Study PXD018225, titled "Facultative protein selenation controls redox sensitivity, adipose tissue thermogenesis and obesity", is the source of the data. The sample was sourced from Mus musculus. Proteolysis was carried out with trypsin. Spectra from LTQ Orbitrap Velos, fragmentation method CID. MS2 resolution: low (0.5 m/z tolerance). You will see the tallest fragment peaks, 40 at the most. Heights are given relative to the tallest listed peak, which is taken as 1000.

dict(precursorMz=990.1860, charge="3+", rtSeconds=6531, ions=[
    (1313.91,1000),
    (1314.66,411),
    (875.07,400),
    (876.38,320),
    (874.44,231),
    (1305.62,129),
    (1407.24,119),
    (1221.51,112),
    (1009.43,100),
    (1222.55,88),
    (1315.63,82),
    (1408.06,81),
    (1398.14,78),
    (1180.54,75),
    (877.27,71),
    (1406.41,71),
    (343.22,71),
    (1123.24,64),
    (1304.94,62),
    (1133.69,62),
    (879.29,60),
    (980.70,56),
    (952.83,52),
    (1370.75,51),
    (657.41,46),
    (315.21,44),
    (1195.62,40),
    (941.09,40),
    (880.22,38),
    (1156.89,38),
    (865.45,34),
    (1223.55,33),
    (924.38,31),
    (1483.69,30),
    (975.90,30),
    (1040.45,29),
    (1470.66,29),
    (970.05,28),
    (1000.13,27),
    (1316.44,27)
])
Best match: [+229.1629]-LPGINC[+125.0477]GPDFTPSFANLGRPALSNR
How sure: probable, 90%
PTMs: a TMT 6/10/11-plex tag on the N-terminus and N-ethylmaleimide on C6
Theoretical neutral mass: 2967.5228 Da
Precursor error: +4.5 ppm
Intensity explained: 53%
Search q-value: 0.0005
Precursor neutral mass: 2967.536 Da
Residues the ladder does not order: P2-N5, C6-G7, P8-D9, F10-R19, P20-R25
Fragment ions:
| m/z | ion |
|---|---|
| 1313.91 | y24++ |
| 876.38 | y24+++ |
| 874.44 | y16++ |
| 1305.62 | y24-NH3++ |
| 1221.51 | b9 |
| 1009.43 | b7 |
| 1222.55 | b9 isotope |
| 343.22 | b1 |
| 1123.24 | y20++ |
| 980.70 | y18++ |
| 657.41 | y6 |
| 315.21 | a1 |
| 865.45 | y16-H2O++ |
| 1000.13 | y19-H2O++ |